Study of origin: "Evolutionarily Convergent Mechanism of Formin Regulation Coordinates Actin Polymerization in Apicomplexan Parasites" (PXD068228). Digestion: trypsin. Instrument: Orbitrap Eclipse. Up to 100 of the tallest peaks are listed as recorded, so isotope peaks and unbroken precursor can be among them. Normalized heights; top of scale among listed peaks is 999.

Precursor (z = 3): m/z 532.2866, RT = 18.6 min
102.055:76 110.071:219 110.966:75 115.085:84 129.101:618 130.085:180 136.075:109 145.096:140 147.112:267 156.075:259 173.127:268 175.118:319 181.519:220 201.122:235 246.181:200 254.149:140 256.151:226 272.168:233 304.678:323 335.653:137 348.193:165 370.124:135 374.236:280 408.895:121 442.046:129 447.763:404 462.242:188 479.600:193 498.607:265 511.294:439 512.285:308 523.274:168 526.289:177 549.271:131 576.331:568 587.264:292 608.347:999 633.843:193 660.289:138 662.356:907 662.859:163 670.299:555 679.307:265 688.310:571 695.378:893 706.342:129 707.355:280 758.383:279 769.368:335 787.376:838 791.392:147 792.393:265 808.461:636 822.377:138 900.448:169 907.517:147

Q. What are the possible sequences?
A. {"KEEEATVISPHAGVK": "high, 99%"}

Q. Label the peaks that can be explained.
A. [(608.347, "y6"), (695.378, "y7"), (787.376, "b7"), (808.461, "y8"), (129.101, "y1-H2O"), (688.310, "b6"), (670.299, "b6-H2O"), (511.294, "y5"), (769.368, "b7-H2O"), (304.678, "y6²⁺"), (587.264, "b5"), (374.236, "y4"), (173.127, "int(TV-CO)"), (147.112, "y1"), (201.122, "int(TV)"), (256.151, "y5²⁺"), (110.071, "imm H"), (246.181, "y2"), (462.242, "int(PHAGV)"), (130.085, "y1-NH3"), (348.193, "y7²⁺"), (335.653, "b6-H2O²⁺"), (102.055, "imm E")]

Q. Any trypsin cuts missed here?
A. Total missed: 1 (after K1).

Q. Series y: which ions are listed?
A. y1, y2, y4, y5, y6, y7 and y8.